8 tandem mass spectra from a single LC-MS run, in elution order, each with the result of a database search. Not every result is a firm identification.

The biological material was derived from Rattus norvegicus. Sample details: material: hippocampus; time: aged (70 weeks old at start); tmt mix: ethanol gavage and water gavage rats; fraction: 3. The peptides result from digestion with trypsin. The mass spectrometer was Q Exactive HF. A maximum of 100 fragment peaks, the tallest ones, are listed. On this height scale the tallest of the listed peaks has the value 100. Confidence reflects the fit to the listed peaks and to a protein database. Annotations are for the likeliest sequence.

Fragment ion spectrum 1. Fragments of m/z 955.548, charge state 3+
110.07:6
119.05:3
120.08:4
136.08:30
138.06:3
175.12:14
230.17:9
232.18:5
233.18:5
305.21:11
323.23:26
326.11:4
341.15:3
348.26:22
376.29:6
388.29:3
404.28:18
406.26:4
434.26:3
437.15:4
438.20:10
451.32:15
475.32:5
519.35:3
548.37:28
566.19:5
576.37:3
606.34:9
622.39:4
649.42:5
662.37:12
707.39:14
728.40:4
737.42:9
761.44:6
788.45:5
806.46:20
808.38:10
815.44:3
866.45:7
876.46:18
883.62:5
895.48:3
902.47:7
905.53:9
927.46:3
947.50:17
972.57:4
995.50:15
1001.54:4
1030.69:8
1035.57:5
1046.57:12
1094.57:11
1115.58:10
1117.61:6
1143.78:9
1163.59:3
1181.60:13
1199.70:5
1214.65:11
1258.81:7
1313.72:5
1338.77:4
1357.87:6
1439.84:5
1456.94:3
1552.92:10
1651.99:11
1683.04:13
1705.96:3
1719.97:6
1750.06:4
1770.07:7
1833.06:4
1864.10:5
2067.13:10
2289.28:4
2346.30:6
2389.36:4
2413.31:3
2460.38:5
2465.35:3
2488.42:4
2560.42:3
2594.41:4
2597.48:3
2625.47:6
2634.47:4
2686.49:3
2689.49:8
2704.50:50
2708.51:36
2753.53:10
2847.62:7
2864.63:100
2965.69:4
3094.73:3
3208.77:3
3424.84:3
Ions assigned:
- imm(F), 120.08
- whole tag, 305.21
- a1, 376.29
- b1, 404.28
- y1, 451.32
- b2, 475.32
- b3, 622.39
- b4, 737.42
- b5, 866.45
- y2, 883.62
- b6, 995.50
- y3, 1030.69
- b7, 1094.57
- y4, 1143.78
- b8-H2O, 1163.59
- b8, 1181.60
- y5, 1258.81
- y6, 1357.87
- y7, 1456.94
- y9, 1683.04
- y10, 1770.07
- b16, 2413.31
Possible sequences:
* [+304.2071]-VAFDEEVSPEVVDIFK[+304.2071]K[+304.2071] selected as M+1 [high, 99%]
Protein's organism: Rattus norvegicus

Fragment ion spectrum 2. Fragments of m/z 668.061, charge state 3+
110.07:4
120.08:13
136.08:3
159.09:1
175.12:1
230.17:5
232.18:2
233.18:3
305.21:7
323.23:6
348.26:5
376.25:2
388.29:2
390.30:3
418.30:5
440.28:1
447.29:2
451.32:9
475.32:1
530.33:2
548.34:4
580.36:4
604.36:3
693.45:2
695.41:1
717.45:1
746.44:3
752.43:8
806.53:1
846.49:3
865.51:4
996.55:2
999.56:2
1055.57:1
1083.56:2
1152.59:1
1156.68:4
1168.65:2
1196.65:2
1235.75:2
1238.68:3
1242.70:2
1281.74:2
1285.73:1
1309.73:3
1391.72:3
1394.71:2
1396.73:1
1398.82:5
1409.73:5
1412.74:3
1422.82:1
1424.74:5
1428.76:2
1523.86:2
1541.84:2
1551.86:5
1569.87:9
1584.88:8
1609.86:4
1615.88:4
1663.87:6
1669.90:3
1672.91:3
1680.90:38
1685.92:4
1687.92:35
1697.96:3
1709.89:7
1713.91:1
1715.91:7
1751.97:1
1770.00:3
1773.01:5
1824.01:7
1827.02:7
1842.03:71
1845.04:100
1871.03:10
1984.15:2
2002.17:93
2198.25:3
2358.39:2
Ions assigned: -
Possible sequences: unidentified

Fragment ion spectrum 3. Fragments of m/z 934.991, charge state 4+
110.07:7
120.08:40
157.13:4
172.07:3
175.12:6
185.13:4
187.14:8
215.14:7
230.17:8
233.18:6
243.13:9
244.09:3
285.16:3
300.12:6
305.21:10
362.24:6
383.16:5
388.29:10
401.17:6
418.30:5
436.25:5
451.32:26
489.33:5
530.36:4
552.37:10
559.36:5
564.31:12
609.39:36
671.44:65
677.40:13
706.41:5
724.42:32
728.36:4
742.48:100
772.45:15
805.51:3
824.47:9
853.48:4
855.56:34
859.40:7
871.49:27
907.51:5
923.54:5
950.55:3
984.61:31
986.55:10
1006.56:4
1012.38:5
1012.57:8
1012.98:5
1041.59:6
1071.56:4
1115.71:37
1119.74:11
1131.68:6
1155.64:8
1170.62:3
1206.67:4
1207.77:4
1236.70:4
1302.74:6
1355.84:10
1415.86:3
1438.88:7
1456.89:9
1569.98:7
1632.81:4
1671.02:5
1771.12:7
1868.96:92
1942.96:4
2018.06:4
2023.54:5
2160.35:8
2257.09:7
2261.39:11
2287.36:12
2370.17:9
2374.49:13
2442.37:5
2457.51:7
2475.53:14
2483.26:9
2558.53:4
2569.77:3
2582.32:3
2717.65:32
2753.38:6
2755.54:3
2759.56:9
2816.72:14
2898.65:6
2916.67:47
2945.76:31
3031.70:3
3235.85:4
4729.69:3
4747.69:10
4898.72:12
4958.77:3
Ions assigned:
- imm(H), 110.07
- imm(F), 120.08
- internal IA-CO, 157.13
- internal NG, 172.07
- internal IA, 185.13
- internal LE-CO, 215.14
- internal LE, 243.13
- internal NGL, 285.16
- whole tag, 305.21
- b1, 362.24
- internal DDAV, 401.17
- y1, 451.32
- a3, 530.36
- y2, 552.37
- y3, 609.39
- b4, 671.44
- y4-H2O, 706.41
- y4, 724.42
- b5, 742.48
- y5-H2O, 853.48
- b6, 855.56
- y5, 871.49
- b7, 984.61
- y7, 1041.59
- b8, 1131.68
- y8, 1155.64
- y9-H2O, 1236.70
- b10, 1302.74
- b16-NH3, 1942.96
- b18, 2257.09
- b19, 2370.17
- b20, 2483.26
- b21, 2582.32
- b23, 2753.38
Possible sequences:
* [+304.2071]-GPVIALEFNGDDAVQEC[+57.0215]HLIVNGLFN[+0.9840]GTK[+304.2071] [high, 99%]

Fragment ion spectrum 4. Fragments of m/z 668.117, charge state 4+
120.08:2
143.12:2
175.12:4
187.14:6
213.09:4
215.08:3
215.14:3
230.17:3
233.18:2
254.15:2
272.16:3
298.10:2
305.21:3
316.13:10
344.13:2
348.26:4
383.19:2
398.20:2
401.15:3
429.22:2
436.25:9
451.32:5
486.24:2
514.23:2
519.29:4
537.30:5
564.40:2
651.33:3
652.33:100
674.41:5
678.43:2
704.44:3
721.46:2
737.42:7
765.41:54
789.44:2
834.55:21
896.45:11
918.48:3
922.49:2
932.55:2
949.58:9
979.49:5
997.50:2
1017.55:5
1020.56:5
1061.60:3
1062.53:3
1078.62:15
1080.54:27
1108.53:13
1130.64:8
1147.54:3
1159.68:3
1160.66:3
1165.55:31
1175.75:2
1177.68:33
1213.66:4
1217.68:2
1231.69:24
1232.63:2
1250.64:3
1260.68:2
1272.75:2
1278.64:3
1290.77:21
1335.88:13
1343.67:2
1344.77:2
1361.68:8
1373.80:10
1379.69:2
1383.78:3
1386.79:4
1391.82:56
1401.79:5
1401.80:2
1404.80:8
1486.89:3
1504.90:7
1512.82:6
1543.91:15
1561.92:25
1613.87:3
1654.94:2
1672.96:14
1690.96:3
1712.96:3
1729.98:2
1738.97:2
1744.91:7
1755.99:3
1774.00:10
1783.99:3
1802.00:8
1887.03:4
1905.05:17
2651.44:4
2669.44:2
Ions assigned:
- y1, 175.12
- internal IT-CO, 187.14
- internal TE[-18.0106], 213.09
- internal IT, 215.14
- internal GIT-H2O, 254.15
- internal GIT, 272.16
- whole tag, 305.21
- internal MTE[-18.0106], 344.13
- internal TE[-18.0106]GI, 383.19
- internal MTE[-18.0106]G, 401.15
- b1, 436.25
- b2-H2O, 519.29
- b2, 537.30
- b3, 652.33
- y3-NH3, 704.44
- y3, 721.46
- a4, 737.42
- b4, 765.41
- y4, 834.55
- b5, 896.45
- y5-NH3, 932.55
- y5, 949.58
- b6-H2O, 979.49
- b6, 997.50
- y6-NH3, 1061.60
- y6, 1078.62
- a7, 1080.54
- b7, 1108.53
- b8-H2O, 1147.54
- y7-H2O, 1159.68
- y7-NH3, 1160.66
- b8, 1165.55
- y7, 1177.68
- a9, 1250.64
- y8-H2O, 1272.75
- b9, 1278.64
- y8, 1290.77
- b10-H2O, 1361.68
- y9-H2O, 1373.80
- b10, 1379.69
- y9, 1391.82
- y10-H2O, 1486.89
- y10, 1504.90
- y11-H2O, 1543.91
- y11, 1561.92
- y12-H2O, 1654.94
- y12, 1672.96
- y13-H2O, 1755.99
- y13, 1774.00
- y14-H2O, 1887.03
- y14, 1905.05
- prec, 2669.44
Possible sequences:
* [+304.2071]-MTDIMTE[-18.0106]GITIVEDINK[+304.2071]R [medium, 65%]
* [+304.2071]-MTDIMT[-18.0106]EGITIVEDINK[+304.2071]R [very low, 20%]
The site of the modification is ambiguous.
Protein's organism: Rattus norvegicus

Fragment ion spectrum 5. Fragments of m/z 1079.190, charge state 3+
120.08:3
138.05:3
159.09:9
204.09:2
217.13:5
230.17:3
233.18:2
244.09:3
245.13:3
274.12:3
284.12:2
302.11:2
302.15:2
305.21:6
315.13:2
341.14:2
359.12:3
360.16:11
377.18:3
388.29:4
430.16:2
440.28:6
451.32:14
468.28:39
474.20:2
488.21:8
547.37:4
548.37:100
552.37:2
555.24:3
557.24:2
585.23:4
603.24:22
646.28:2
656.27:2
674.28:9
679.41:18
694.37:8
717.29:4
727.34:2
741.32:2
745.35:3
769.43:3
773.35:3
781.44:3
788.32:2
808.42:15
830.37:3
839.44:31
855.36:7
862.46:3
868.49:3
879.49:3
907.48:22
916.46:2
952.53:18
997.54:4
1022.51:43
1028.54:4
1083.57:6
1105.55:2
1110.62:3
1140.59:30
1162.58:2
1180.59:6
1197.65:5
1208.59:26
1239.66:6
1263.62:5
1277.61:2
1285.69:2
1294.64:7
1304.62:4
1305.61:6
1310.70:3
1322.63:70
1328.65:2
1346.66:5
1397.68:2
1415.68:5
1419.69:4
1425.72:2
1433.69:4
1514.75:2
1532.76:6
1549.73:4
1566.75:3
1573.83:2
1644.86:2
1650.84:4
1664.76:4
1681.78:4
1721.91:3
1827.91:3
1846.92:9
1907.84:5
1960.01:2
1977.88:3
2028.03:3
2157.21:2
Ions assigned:
- imm(F), 120.08
- imm(W), 159.09
- internal PF-CO, 217.13
- internal EN, 244.09
- internal PF, 245.13
- internal LC[+57.0215], 274.12
- internal DW, 302.11
- internal GML, 302.15
- whole tag, 305.21
- internal QDA, 315.13
- internal PEN, 341.14
- internal DQD, 359.12
- internal PFD, 360.16
- internal DQDA, 430.16
- a1, 440.28
- y1, 451.32
- b1, 468.28
- internal NPFD, 474.20
- internal PFDQ, 488.21
- y2, 548.37
- internal PENVD, 555.24
- internal PFDQD, 603.24
- internal PFDQDA, 674.28
- y3, 679.41
- b3, 694.37
- internal PENVDW, 741.32
- b4, 808.42
- y4, 839.44
- a5, 879.49
- b5, 907.48
- y5, 952.53
- b6, 1022.51
- y6, 1083.57
- y7, 1140.59
- a7, 1180.59
- b7, 1208.59
- y8, 1239.66
- a8, 1294.64
- b8-H2O, 1304.62
- b8-NH3, 1305.61
- y9, 1310.70
- b8, 1322.63
- b9, 1419.69
- y10, 1425.72
- b10-NH3, 1549.73
- b10, 1566.75
- b11-NH3, 1664.76
- b11, 1681.78
- b13-NH3, 1907.84
- b14-H2O, 1977.88
Possible sequences:
* [+304.2071]-YPENVDWNPFDQDAVGMLC[+57.0215]MPK[+304.2071] selected as M+1 [high, 99%]
Protein's organism: Rattus norvegicus

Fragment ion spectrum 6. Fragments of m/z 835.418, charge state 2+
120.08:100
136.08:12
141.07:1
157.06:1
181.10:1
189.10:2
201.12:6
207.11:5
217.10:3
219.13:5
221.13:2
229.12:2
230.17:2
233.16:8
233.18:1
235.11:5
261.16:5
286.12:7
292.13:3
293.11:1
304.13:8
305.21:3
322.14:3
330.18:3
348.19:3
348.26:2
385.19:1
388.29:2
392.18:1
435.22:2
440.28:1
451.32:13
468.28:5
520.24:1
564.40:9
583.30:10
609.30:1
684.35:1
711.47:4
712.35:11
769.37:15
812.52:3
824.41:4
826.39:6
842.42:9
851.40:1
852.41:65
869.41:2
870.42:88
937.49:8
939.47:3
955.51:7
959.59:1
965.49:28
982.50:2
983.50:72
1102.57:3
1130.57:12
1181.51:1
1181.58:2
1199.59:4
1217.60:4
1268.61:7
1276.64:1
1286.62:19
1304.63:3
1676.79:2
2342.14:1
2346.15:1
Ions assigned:
- imm(F), 120.08
- imm(Y), 136.08
- y2-H2O, 201.12
- internal FS-CO, 207.11
- internal FS-H2O, 217.10
- y2, 219.13
- internal LF-CO, 233.16
- internal FS, 235.11
- internal LF, 261.16
- internal FSS-H2O, 304.13
- whole tag, 305.21
- internal FSS, 322.14
- y3-H2O, 348.19
- y4-H2O, 435.22
- a1, 440.28
- b1, 468.28
- b2, 583.30
- a3, 684.35
- b3, 712.35
- b4, 769.37
- a5, 842.42
- b5-H2O, 852.41
- b5, 870.42
- a6, 955.51
- b6-H2O, 965.49
- b6, 983.50
- a7, 1102.57
- b7, 1130.57
- b8-H2O, 1199.59
- b8, 1217.60
- a9, 1276.64
- b9-H2O, 1286.62
- b9, 1304.63
Possible sequences:
* [+304.2071]-YDEGTLFSSFLS [high, 99%]
Protein's organism: Rattus norvegicus

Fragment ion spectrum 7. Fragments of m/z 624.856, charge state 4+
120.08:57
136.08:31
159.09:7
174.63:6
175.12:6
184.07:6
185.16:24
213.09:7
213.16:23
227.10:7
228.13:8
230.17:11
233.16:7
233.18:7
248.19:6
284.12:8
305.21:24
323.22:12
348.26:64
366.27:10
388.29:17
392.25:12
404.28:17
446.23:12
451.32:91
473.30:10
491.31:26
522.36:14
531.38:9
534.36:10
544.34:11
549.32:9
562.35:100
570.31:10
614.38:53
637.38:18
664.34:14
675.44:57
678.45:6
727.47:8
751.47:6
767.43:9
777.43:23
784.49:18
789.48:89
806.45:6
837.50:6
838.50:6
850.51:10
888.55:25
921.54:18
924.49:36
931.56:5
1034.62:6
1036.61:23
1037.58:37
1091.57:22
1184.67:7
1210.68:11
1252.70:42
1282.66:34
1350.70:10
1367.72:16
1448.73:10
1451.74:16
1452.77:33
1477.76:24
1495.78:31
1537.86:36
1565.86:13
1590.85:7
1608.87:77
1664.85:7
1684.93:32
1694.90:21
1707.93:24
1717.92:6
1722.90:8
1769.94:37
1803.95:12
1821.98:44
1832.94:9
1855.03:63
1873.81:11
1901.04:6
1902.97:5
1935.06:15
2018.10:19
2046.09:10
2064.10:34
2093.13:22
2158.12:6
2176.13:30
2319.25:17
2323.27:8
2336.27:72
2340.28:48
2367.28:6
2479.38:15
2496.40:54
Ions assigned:
- imm(F), 120.08
- imm(Y), 136.08
- internal VL-CO, 185.16
- internal VL, 213.16
- internal LN, 228.13
- whole tag, 305.21
- b1, 404.28
- y1, 451.32
- b2-H2O, 473.30
- b2, 491.31
- a3, 534.36
- b3-H2O, 544.34
- b3, 562.35
- y2, 614.38
- b4, 675.44
- y3, 727.47
- y4, 784.49
- b5, 789.48
- b6, 888.55
- y5, 931.56
- b9, 1282.66
- y9-NH3, 1350.70
- y9, 1367.72
- b11, 1452.77
- y10-H2O, 1477.76
- y10, 1495.78
- a12, 1537.86
- b12, 1565.86
- y11-H2O, 1590.85
- y11, 1608.87
- b13-H2O, 1694.90
- y12, 1707.93
- b14, 1769.94
- y13-H2O, 1803.95
- y13, 1821.98
- y14, 1935.06
- a16, 2018.10
- b16, 2046.09
- y16, 2093.13
- prec, 2496.40
Possible sequences:
* [+304.2071]-VSALNVLQDLGLFGLYK[+304.2071] + a calcium ion in place of two protons (+37.947 Da) (site open) [fairly high, 90%]
Protein's organism: Rattus norvegicus

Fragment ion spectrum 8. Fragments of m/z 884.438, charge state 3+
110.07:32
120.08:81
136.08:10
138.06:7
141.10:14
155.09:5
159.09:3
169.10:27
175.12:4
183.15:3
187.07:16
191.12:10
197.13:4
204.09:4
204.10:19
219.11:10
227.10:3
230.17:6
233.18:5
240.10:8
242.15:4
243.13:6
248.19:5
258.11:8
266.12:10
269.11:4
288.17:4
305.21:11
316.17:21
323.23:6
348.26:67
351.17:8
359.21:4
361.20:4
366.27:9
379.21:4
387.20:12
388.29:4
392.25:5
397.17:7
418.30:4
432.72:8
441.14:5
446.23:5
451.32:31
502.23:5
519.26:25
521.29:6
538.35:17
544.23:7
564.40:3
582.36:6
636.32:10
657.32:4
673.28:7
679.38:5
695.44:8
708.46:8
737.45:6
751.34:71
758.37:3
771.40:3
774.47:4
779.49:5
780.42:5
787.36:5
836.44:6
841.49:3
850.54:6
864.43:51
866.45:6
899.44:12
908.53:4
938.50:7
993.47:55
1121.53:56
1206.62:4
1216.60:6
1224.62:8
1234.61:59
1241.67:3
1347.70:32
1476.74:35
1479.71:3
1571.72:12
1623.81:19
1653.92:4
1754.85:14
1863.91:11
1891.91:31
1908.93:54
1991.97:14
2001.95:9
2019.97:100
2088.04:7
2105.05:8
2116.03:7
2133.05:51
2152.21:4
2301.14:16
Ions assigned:
- imm(H), 110.07
- imm(F), 120.08
- internal PA-CO, 141.10
- internal PA, 169.10
- y2-NH3, 187.07
- internal AF-CO, 191.12
- y2, 204.10
- internal AF, 219.11
- internal EQ-H2O, 240.10
- internal QL, 242.15
- internal IE, 243.13
- internal EQ, 258.11
- internal HQ, 266.12
- internal MH, 269.11
- whole tag, 305.21
- internal PAF, 316.17
- y3, 351.17
- internal HQL, 379.21
- internal PAFA, 387.20
- internal MHQ, 397.17
- y5-NH3, 502.23
- y5, 519.26
- b2, 521.29
- internal FMHQ, 544.23
- b3, 636.32
- b4, 751.34
- a5, 836.44
- b5, 864.43
- b6, 993.47
- b7, 1121.53
- a8, 1206.62
- b8-H2O, 1216.60
- b8, 1234.61
- b9, 1347.70
- b10, 1476.74
- b11, 1623.81
- b12, 1754.85
- a13, 1863.91
- b13, 1891.91
- a14, 1991.97
- b14-H2O, 2001.95
- b14, 2019.97
- a15, 2105.05
- b15-NH3, 2116.03
- b15, 2133.05
- b17, 2301.14
Possible sequences:
* [+304.2071]-TDDDIEQLLEFMHQLPAFAN [high, 99%]
Protein's organism: Rattus norvegicus